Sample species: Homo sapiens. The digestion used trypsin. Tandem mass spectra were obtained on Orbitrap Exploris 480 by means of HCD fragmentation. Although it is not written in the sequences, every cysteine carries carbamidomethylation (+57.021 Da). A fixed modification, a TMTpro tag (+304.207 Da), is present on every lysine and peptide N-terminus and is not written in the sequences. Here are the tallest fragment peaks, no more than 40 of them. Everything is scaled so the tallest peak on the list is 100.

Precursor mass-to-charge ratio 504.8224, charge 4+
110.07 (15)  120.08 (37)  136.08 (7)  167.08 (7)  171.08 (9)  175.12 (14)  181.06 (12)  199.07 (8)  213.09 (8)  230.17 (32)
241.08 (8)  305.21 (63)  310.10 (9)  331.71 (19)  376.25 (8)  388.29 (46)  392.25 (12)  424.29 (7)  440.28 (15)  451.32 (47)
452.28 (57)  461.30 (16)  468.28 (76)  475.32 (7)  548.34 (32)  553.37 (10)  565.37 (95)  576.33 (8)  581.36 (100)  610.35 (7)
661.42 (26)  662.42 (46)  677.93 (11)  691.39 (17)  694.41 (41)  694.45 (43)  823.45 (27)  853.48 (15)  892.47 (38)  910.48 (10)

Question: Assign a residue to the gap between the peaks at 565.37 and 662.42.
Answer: The residue mass of proline (P) is 97.05, which matches the gap of 97.05.

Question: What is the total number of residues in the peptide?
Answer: The peptide is 9 residues long.

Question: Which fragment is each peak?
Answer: {"451.32": "y1", "565.37": "y2", "662.42": "y3", "331.71": "y3^2", "468.28": "b1", "581.36": "b2", "694.45": "b3", "677.93": "b6^2", "548.34": "y2-NH3", "440.28": "a1", "553.37": "a2", "213.09": "int. DP", "661.42": "int. LKD", "136.08": "imm Y", "305.21": "intact tag"}

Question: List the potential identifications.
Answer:
#1 YLILKDPNK (99%)

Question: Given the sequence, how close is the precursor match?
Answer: Since the calculated m/z is 504.8223, the error works out to +0.2 ppm.

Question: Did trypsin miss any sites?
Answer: The missed-cleavage count is 1, with no cut after K5.

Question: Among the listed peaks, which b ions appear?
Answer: b1, b2, b3 and b6.

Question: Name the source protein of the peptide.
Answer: Eukaryotic translation initiation factor 3 subunit D (EIF3D, O15371), residues 506 to 514.